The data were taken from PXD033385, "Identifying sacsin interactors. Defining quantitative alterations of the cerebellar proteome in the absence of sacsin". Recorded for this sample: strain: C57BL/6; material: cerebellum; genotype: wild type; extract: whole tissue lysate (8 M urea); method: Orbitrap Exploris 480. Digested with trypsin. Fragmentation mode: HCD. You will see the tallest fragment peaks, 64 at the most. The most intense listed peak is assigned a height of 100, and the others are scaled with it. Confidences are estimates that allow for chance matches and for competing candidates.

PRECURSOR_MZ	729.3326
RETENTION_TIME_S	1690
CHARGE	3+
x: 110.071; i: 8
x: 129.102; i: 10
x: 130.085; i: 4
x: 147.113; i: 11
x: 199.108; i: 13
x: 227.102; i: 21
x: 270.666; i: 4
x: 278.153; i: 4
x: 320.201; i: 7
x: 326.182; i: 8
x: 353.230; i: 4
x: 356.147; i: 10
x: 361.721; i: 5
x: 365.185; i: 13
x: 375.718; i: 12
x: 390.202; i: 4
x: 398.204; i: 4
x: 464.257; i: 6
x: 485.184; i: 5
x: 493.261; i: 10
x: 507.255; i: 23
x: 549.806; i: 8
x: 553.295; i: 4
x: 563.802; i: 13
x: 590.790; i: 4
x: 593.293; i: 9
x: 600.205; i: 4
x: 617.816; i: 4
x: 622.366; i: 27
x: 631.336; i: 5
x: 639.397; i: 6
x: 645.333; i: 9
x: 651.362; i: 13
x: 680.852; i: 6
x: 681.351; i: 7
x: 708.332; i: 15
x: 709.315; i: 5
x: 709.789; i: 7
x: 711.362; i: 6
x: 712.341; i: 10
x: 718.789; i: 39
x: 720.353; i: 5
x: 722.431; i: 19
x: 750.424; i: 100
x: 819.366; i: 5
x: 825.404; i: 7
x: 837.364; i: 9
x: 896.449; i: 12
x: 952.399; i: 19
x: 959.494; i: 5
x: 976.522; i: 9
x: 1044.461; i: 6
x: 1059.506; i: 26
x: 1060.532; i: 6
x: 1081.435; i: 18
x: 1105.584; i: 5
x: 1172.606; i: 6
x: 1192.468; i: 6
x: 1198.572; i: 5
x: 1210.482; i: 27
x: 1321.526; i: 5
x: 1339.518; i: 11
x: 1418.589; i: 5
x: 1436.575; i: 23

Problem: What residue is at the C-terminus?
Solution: K, lysine.

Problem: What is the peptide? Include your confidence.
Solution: VPRPTAQPEEEDEDEVSMK
Estimated confidence: 0.99

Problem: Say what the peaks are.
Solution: 129.102 y1-H2O, 130.085 y1-NH3, 147.113 y1, 199.108 PT internal, 227.102 PE internal, 278.153 y2, 353.230 b3, 356.147 PEE internal, 365.185 y3, 375.718 b7^2+, 398.204 PTAQ internal, 464.257 y4, 553.295 b10^2+, 593.293 y5, 617.816 b11^2+, 622.366 b6, 651.362 PRPTAQ internal, 708.332 y6, 709.789 y12-H2O^2+, 718.789 y12^2+, 722.431 a7, 750.424 b7, 819.366 y7-H2O, 837.364 y7, 952.399 y8, 959.494 b9-NH3, 976.522 b9, 1081.435 y9, 1192.468 y10-H2O, 1210.482 y10, 1321.526 y11-H2O, 1339.518 y11, 1436.575 y12

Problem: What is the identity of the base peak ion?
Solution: m/z 750.424 is b7: the first 7 residues (VPRPTAQ), charge 1+.

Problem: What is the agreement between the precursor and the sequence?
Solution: Expected m/z 729.3354; deviation -3.9 ppm.

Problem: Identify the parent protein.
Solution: FK506-binding protein 15 (Fkbp15, Q6P9Q6, Mus musculus), residues 1174 to 1192.

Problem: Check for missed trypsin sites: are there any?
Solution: Missed cleavages: none.